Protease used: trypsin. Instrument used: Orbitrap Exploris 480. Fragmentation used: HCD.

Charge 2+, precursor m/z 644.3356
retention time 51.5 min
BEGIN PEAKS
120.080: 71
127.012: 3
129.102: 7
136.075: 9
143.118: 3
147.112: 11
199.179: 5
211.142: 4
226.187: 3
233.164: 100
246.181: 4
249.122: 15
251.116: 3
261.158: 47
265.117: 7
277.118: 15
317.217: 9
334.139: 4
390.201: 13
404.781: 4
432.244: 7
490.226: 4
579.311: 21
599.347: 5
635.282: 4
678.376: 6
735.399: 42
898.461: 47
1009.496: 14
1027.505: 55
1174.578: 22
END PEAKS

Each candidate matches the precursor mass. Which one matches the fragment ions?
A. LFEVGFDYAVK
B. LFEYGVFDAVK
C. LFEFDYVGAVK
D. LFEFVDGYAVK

Result: B, LFEYGVFDAVK.

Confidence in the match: high
Annotation: 120.080 = F immonium; 129.102 = y1-H2O; 136.075 = Y immonium; 147.112 = y1; 233.164 = a2; 246.181 = y2; 249.122 = internal-FE-CO; 261.158 = b2; 277.118 = internal-FE; 317.217 = y3; 334.139 = internal-FDA; 390.201 = b3; 432.244 = y4; 579.311 = y5; 678.376 = y6; 735.399 = y7; 898.461 = y8; 1009.496 = y9-H2O; 1027.505 = y9; 1174.578 = y10